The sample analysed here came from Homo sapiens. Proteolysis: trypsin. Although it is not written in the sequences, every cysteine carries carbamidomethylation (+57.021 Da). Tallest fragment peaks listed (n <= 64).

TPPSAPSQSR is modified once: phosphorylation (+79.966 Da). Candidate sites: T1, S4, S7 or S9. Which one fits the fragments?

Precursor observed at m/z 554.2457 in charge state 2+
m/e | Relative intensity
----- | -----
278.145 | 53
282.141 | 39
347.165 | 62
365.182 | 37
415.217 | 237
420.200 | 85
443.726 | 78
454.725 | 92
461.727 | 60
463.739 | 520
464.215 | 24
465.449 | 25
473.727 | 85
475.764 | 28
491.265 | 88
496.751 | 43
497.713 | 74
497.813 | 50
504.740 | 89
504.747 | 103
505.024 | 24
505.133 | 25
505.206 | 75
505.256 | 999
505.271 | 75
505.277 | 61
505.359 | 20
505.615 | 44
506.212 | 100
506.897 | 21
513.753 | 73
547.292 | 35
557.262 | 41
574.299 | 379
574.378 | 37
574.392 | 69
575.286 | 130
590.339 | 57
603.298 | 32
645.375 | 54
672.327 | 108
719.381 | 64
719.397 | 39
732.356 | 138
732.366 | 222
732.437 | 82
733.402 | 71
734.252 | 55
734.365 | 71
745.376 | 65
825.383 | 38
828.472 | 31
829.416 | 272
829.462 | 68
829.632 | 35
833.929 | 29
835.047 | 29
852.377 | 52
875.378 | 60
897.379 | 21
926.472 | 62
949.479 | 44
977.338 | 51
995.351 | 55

With the modification on T1 there is a fit to y8++ at 415.217, y9++ at 463.739 and y8 at 829.416; with it on S4 there is not. Evidence: y9++ at 463.739, y5 at 574.299 and y8 at 829.416. Fits T1. Does not fit S7. What is seen for y9++ at 463.739, y5 at 574.299 and y8 at 829.416 fits T1 and does not fit S9. Site assignment: T1 (T[Phospho]PPSAPSQSR).

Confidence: 99%
Interpreted peaks:
278.15 b3-H3PO4
365.18 b4-H3PO4
415.22 y8++
463.74 y9++
505.26 prec-H3PO4++
557.26 y5-NH3
574.30 y5
732.37 y7
829.42 y8
926.47 y9